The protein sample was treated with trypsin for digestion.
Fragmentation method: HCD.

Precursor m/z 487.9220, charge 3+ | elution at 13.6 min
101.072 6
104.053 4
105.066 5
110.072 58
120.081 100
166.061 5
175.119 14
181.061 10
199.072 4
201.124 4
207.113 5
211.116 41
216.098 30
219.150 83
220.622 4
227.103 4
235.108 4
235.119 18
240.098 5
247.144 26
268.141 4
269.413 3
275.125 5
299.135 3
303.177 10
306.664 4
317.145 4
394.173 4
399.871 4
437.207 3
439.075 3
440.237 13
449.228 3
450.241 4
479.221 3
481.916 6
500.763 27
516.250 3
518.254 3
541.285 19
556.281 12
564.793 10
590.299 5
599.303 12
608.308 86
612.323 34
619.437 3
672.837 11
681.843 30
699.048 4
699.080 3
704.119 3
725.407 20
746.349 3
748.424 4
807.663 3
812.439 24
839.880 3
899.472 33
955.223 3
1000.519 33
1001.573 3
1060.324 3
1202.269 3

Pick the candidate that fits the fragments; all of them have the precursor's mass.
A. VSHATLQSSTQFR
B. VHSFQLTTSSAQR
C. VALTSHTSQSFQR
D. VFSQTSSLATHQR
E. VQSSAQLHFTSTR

The answer is VFSQTSSLATHQR, option D.

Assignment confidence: very high, 99%
What each peak is:
101.072 immonium Q
110.072 immonium H
120.081 immonium F
175.119 y(1)
201.124 int SL
207.113 int FS-CO
216.098 int SQ
219.150 a(2)
220.622 y(3)++
235.108 int FS
247.144 b(2)
299.135 int SQT-H2O
303.177 y(2)
306.664 y(5)++
317.145 int SQT
440.237 y(3)
450.241 y(8)++
481.916 prec-H2O+++
500.763 y(9)++
541.285 y(4)
556.281 y(10)-NH3++
564.793 y(10)++
599.303 y(11)-H2O++
608.308 y(11)++
612.323 y(5)
672.837 y(12)-H2O++
681.843 y(12)++
725.407 y(6)
812.439 y(7)
899.472 y(8)
1000.519 y(9)